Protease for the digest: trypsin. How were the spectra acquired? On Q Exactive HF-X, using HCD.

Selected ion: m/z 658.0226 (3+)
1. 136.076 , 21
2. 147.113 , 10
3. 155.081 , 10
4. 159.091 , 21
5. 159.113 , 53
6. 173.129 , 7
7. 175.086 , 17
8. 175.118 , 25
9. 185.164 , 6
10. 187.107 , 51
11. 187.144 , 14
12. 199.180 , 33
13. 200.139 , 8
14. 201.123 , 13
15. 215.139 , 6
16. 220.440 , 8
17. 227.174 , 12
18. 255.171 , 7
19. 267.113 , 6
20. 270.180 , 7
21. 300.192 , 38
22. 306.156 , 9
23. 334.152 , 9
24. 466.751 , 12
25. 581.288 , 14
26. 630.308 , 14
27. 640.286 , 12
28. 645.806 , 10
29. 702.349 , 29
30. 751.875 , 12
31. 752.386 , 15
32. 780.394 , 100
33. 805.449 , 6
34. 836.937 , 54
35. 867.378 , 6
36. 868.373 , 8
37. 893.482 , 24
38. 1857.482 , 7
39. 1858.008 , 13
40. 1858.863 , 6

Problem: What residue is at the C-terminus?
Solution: Arginine (R).

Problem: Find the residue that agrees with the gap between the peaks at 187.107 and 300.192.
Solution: A residue mass of 113.084, that of leucine or isoleucine (L/I), matches the observed gap of 113.085.

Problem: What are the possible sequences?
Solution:
* SVIIGVIEGGDVMEERLR	99%

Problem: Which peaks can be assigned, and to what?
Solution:
175.118: y1
466.751: y7^2
581.288: y10^2
645.806: y11^2
702.349: y12^2
751.875: y13^2
780.394: y14^2
836.937: y15^2
893.482: y16^2
187.107: b2
300.192: b3
159.113: a2
199.180: int. II-CO
227.174: int. II
270.180: int. IGV

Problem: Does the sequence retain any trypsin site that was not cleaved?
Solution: Missed sites: 1, after R16.

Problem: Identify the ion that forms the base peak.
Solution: The annotation at m/z 780.394 is y14^2, which stands for the last 14 residues (GVIEGGDVMEERLR), charge 2+.

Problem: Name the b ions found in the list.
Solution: b2 and b3.